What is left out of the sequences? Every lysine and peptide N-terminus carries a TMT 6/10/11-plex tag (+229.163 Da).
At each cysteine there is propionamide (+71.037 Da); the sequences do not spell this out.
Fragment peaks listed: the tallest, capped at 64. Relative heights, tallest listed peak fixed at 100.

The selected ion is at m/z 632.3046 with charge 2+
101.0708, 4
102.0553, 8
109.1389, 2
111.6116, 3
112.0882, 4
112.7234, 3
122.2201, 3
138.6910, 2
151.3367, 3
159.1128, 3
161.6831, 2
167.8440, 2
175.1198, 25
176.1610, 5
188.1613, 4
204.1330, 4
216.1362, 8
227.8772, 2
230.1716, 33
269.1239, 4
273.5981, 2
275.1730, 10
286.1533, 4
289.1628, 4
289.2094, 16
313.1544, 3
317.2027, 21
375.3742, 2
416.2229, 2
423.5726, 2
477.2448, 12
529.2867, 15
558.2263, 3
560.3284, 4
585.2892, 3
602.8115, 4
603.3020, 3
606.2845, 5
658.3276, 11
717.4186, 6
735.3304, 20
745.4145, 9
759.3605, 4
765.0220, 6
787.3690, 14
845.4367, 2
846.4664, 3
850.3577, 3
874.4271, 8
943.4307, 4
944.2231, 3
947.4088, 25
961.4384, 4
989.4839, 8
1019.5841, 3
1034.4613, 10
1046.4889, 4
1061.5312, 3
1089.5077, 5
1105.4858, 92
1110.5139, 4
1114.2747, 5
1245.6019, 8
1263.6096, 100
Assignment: SPDEESSQR
Conf.: near certain, 99%
Modifications: only the fixed ones; Formula: C47[13C]4H83N14[15N]O22; Monoisotopic mass: 1262.5942 Da; Error: +0.4 ppm; Matched intensity: 55%; Cleavages seen: 7 of 8; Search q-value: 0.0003; From protein: Phosphofurin acidic cluster sorting protein 2 (Pacs2, Q3V3Q7); Position in protein: 634-642; Taxon: Mus musculus; Stretches of unproven order: none
Fragment assignments:
101.07  Imm-Q
102.06  Imm-E
112.09  Imm-R-NH3
175.12  y1
230.17  intact tag
286.15  y2-NH3
289.21  a1
317.20  b1
477.24  y4
529.29  b3
606.28  y5
658.33  b4
735.33  y6
787.37  b5
850.36  y7
943.43  b7-H2O
947.41  y8
961.44  b7
1089.51  b8
1263.61  prec

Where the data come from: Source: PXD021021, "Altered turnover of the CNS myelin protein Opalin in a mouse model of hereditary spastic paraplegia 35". The sample material stems from Mus musculus. Conditions of this sample: material: brain myelin; mixed conditions: wild type and FA2H knockout at 6, 13 and 17 months. Proteolysis: trypsin. Note that the instrument was LTQ Orbitrap Velos. The peak lists were processed by MaxQuant, which moves fragments of known charge to their 1+ m/z.